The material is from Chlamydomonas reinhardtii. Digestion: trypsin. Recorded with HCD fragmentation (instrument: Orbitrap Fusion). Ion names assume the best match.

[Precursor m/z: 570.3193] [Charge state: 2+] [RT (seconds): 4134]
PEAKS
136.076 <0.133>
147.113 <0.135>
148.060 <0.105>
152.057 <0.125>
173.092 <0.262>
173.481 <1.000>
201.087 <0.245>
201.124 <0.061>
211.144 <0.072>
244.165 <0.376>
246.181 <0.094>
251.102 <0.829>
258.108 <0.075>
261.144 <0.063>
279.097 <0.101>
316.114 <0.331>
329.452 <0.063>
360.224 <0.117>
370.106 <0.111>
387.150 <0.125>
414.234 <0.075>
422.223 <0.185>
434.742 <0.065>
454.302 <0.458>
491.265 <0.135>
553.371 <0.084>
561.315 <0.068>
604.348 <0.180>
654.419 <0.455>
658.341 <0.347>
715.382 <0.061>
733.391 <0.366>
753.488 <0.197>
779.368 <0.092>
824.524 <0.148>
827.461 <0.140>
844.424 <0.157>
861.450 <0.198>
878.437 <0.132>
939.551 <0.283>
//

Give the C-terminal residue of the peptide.
Lysine, symbol K.

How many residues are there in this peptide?
Residue count: 11.

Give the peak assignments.
y1 at 147.113; y2 at 244.165; y4 at 454.302; y5 at 553.371; y6 at 654.419; y7 at 753.488; y8 at 824.524; y9 at 939.551; b2 at 201.087; b3 at 316.114; b4 at 387.150; a2 at 173.092; precursor-H2O^2 at 561.315

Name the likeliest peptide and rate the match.
AEDAVTVPLPK (prob. 99%)
Probably mixed in: DYQELMNVK/2 at m/z 570.27, with y2 at 246.181; b2 at 279.097; y3 at 360.224; y4 at 491.265; y5 at 604.348; y6 at 733.391; y7 at 861.450